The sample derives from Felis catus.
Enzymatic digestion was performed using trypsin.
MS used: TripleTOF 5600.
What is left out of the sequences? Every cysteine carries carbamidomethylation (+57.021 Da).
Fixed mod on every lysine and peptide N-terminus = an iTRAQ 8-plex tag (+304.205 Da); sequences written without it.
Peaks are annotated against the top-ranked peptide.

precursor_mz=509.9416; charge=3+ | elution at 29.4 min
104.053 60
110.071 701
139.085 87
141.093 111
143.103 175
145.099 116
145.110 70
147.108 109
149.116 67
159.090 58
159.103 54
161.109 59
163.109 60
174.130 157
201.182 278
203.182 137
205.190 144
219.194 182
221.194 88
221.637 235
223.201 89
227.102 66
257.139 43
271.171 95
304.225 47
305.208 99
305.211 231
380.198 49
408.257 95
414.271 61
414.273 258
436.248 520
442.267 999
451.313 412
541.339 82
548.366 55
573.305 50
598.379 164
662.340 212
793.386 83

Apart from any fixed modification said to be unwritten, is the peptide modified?
No, there is none to report.

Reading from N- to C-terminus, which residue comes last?
It is lysine (K).

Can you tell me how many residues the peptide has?
7 residues long.

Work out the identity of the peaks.
104.05 (imm(M)); 110.07 (imm(H)); 305.21 (intact tag); 408.26 (a1); 436.25 (b1); 451.31 (y1); 598.38 (y2); 662.34 (b3); 793.39 (b4)

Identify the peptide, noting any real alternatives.
#1 MPEMHFK: confident